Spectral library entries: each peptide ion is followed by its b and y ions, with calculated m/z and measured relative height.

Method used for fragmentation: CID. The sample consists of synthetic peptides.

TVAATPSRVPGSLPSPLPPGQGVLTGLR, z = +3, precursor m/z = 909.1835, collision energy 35
547.819(100%) "y11^2"
744.930(87%) "y15^2"
1094.632(56%) "y11"
1141.653(43%) "y23^2"
1237.690(41%) "b13"
816.459(38%) "b17^2"
652.888(27%) "y13^2"
883.500(20%) "b9"
1192.176(14%) "y24^2"
1631.911(14%) "b17"
922.025(12%) "y19^2"
1421.775(12%) "b15"
619.349(11%) "b13^2"
1263.214(11%) "y26^2"
1488.853(10%) "y15"
1304.769(9%) "y13"
801.472(8%) "y16^2"
997.579(7%) "y10"
864.986(6%) "b18^2"
711.391(5%) "b15^2"
715.446(5%) "y7"
843.505(5%) "y8"
1124.606(5%) "b12"
1227.695(5%) "y25^2"
1276.216(5%) "b27^2"
559.356(4%) "y5"
1191.163(4%) "b25^2"
1219.674(4%) "b26^2"
499.293(3%) "y10^2"
759.917(3%) "b16^2"
784.431(3%) "b8"
844.988(3%) "y17^2"
900.526(3%) "y9"
971.560(3%) "y20^2"
1006.052(3%) "b21^2"
1037.574(3%) "b11"
1084.097(3%) "b23^2"
1140.639(3%) "b24^2"
444.245(2%) "b5"
446.272(2%) "y4"
658.425(2%) "y6"
1093.126(2%) "y22^2"
1207.716(2%) "y12"
1391.801(2%) "y14"
345.224(1%) "y3"
562.807(1%) "b12^2"
667.875(1%) "b14^2"
1049.610(1%) "y21^2"

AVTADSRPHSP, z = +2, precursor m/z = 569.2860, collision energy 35
511.754(100%) "b10^2"
484.233(37%) "y9^2"
680.347(21%) "y6"
935.469(14%) "b9"
468.238(13%) "b9^2"
701.358(13%) "b7"
795.374(13%) "y7"
458.225(10%) "b5"
967.459(10%) "y9"
866.411(7%) "y8"
1022.501(6%) "b10"
437.214(5%) "y4"
203.103(4%) "y2"
272.160(4%) "b3"
533.767(4%) "y10^2"
340.677(3%) "y6^2"
343.198(3%) "b4"
433.709(3%) "y8^2"
545.257(3%) "b6"
593.315(3%) "y5"
171.113(2%) "b2"

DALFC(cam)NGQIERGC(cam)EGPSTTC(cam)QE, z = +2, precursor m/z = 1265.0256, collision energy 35
1650.700(100%) "b14"
879.351(72%) "y8"
1304.605(51%) "b11"
1707.721(50%) "b15"
1225.446(49%) "y11"
1191.499(47%) "b21^2"
1381.547(46%) "y12"
1115.452(45%) "y19^2"
1510.590(42%) "y13"
822.330(37%) "y7"
1521.657(33%) "b13"
1041.917(28%) "y18^2"
1623.674(28%) "y14"
1992.854(23%) "b18"
1008.394(21%) "y9"
1207.512(20%) "y21^2"
1891.806(20%) "b17"
1361.627(18%) "b12"
1808.754(18%) "y16"
1171.994(17%) "y20^2"
1019.461(16%) "b9"
1168.425(14%) "y10"
537.197(12%) "y4"
436.150(11%) "y3"
1148.504(10%) "b10"
1127.470(9%) "b20^2"
638.245(8%) "y5"
906.377(8%) "b8"
1922.797(8%) "y17"
1751.732(5%) "y15"
607.254(4%) "b5"
721.297(4%) "b6"
761.332(4%) "b13^2"
778.319(4%) "b7"
996.931(4%) "b18^2"
1047.454(4%) "b19^2"
725.277(3%) "y6"
946.407(3%) "b17^2"
1804.774(3%) "b16"
447.224(2%) "b4"
691.277(2%) "y12^2"
825.854(2%) "b14^2"
854.364(2%) "b15^2"
876.370(2%) "y15^2"
904.881(2%) "y16^2"
902.891(1%) "b16^2"

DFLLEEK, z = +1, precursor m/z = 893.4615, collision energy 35
778.435(100%) "y6"
376.187(61%) "b3"
518.282(43%) "y4"
618.313(38%) "b5"
263.103(24%) "b2"
489.271(23%) "b4"
631.366(20%) "y5"
747.356(20%) "b6"
405.198(15%) "y3"
276.155(12%) "y2"